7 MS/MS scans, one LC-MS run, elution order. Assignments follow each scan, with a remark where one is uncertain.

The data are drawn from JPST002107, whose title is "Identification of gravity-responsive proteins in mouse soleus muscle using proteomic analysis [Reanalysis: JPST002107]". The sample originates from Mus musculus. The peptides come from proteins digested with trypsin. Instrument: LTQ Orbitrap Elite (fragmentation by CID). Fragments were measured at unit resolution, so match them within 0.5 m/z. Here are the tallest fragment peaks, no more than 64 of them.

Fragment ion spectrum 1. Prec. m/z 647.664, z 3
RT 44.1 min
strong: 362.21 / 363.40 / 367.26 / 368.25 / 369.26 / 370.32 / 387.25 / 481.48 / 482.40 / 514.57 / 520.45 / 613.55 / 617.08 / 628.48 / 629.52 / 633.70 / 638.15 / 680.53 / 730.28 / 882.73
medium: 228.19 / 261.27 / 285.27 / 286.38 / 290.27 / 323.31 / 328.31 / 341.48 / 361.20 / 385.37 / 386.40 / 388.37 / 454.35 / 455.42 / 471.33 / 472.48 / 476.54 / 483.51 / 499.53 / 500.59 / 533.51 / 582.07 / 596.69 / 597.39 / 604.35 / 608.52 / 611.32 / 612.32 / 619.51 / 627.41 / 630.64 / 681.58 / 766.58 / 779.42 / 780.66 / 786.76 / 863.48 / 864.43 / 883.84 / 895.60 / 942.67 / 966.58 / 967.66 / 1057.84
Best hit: (carb)-TPKIVSSKDYC(cam)VTANSK
Certainty: 75%
Runners-up: TPK(carb)IVSSKDYC(cam)VTANSK 10%; anything else 15%
The site of the modification is ambiguous.
Measured neutral mass: 1939.970 Da
Explained peaks (best match):
500.59  b(9)²⁺
520.45  y(5)
582.07  b(10)²⁺
619.51  y(6)
680.53  y(12)²⁺
730.28  y(13)²⁺
779.42  y(7)
786.76  y(14)²⁺

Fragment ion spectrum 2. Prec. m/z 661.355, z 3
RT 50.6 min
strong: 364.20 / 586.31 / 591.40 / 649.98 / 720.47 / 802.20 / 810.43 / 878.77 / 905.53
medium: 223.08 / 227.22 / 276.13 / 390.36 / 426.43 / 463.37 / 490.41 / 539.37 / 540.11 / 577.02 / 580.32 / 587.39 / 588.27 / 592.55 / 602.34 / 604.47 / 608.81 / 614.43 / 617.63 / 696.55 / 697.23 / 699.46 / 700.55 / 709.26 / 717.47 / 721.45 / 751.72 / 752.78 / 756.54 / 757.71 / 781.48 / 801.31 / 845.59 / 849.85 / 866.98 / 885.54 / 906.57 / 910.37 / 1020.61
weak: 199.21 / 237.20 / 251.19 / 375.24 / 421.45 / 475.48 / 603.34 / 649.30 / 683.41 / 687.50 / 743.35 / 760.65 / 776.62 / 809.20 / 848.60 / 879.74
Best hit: LIHVQK(cm)WNGQETTLTR
Certainty: 65%
Runners-up: anything else 35%
Measured neutral mass: 1981.043 Da
Explained peaks:
199.21  a(2)
227.22  b(2)
276.13  y(2)
364.20  b(3)
463.37  b(4)
490.41  y(4)
539.37  b(8)²⁺
586.31  y(14)³⁺
591.40  y(5) or b(5)
687.50  b(11)-H2O²⁺ or y(11)-H2O²⁺
696.55  y(11)²⁺ or b(11)²⁺
720.47  y(6)
721.45  y(6) 13C
760.65  y(12)²⁺
848.60  y(7)
878.77  y(14)²⁺
905.53  y(8)
906.57  y(8) 13C

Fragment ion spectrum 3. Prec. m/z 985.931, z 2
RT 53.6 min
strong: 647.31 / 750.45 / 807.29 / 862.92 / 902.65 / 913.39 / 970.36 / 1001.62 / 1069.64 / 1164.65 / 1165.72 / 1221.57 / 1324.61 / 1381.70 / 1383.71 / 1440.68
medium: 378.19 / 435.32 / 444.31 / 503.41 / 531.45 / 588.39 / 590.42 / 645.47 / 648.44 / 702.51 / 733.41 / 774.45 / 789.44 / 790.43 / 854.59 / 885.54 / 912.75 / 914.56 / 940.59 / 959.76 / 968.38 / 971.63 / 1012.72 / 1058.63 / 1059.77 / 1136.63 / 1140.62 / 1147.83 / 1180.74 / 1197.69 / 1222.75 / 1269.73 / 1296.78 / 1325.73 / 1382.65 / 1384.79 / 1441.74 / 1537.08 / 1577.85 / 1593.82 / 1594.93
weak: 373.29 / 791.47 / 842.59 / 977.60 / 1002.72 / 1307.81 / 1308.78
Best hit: unknown
Measured neutral mass: 1969.847 Da

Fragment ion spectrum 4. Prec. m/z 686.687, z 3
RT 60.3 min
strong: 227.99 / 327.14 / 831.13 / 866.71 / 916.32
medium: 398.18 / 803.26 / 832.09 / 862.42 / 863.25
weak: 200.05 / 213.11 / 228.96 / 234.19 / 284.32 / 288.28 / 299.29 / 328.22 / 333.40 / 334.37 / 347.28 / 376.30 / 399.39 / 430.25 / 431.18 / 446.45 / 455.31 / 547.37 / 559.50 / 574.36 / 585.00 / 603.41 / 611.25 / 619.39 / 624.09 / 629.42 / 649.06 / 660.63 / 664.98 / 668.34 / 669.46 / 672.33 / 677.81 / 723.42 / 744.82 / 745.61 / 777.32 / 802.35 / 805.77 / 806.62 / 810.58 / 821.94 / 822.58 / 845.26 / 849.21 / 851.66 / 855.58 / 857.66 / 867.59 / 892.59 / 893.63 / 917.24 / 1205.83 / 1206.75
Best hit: (carb)-AIVAGDQNVEYKGTVWHK
Certainty: 85%
Runners-up: anything else 15%
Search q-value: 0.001; Measured neutral mass: 2057.039 Da
Explained peaks:
200.05  a(2)
227.99  b(2)
284.32  y(2)
327.14  b(3)
398.18  b(4)
455.31  b(5)
574.36  y(9)²⁺
744.82  y(12)²⁺
802.35  y(13)²⁺
831.13  y(14)²⁺
855.58  y(7)
866.71  y(15)²⁺
916.32  y(16)²⁺

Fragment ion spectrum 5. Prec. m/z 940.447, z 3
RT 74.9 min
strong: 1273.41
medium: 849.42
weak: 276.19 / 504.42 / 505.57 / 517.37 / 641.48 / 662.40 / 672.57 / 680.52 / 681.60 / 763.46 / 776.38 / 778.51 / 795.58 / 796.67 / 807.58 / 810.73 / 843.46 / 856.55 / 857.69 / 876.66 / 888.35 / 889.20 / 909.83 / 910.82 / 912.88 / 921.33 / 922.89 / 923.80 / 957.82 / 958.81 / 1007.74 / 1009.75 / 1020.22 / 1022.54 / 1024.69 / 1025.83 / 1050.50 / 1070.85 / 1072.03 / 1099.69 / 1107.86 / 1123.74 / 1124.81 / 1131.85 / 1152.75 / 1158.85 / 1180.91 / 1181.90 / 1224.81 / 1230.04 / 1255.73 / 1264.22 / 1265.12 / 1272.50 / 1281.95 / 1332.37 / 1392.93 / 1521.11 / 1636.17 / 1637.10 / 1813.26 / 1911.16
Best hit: (carb)-MTPSGYTLDQC(cam)IQTGVDNPGHPFIK
Certainty: 85%
Runners-up: anything else 15%
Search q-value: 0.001; Measured neutral mass: 2818.319 Da
Explained peaks:
276.19  b(2)
504.42  y(4)
505.57  y(4) 13C
662.40  b(6)-H2O
763.46  b(7)-H2O
795.58  y(7)
796.67  y(7) 13C
909.83  y(8)
910.82  y(8) 13C
1024.69  y(9)
1025.83  y(9) 13C
1070.85  y(19)²⁺
1158.85  b(21)²⁺
1281.95  y(12)

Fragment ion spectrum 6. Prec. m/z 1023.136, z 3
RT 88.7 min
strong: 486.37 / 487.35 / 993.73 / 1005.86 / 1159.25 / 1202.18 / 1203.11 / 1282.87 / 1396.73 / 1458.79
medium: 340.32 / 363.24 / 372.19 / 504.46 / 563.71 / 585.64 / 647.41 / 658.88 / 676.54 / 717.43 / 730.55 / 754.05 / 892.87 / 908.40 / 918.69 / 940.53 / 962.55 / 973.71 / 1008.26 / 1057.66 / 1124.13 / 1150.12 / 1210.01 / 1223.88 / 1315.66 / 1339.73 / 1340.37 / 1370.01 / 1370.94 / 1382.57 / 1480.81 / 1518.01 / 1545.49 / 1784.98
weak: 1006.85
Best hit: QFLDC(cam)STTQSDLTLC(cam)EGFSEALKQC(cam)K picked at isotope +1
Certainty: 85%
Runners-up: anything else 15%
Measured neutral mass: 3066.386 Da (M+1 peak)
Explained peaks:
372.19  b(3)-NH3
486.37  b(4)-H2O
504.46  b(4)
647.41  b(5)-NH3
676.54  y(5)
730.55  y(6)-NH3
892.87  y(15)²⁺
993.73  y(17)²⁺
1057.66  y(18)²⁺
1202.18  y(21)²⁺
1339.73  y(23)²⁺
1396.73  b(12)

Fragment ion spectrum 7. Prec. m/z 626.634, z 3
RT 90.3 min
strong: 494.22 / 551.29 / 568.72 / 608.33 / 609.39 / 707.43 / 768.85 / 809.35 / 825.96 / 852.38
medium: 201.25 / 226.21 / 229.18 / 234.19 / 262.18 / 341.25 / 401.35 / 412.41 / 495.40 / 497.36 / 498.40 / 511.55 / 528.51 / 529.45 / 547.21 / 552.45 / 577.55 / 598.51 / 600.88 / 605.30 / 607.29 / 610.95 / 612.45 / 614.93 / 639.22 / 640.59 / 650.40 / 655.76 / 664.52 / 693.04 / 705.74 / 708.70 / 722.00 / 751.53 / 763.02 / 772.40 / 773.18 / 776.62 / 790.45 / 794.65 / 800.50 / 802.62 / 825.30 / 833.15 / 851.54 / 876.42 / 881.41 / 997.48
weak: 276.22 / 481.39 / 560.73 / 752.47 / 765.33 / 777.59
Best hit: NFDDYMK(cam)SLGVGFATR
Certainty: 45%
Runners-up: NFDDYM(cam)KSLGVGFATR 20%; anything else 35%
The site of the modification is ambiguous.
Measured neutral mass: 1876.880 Da
Explained peaks (best match):
234.19  a(2)
262.18  b(2)
276.22  y(2)
494.22  y(4)
495.40  y(4) 13C
551.29  y(5)
552.45  y(5) 13C
612.45  y(11)²⁺
614.93  b(10)²⁺
650.40  y(6)
664.52  b(11)²⁺
693.04  b(12)²⁺
707.43  y(7)
751.53  y(13)²⁺
809.35  y(14)²⁺
852.38  b(15)²⁺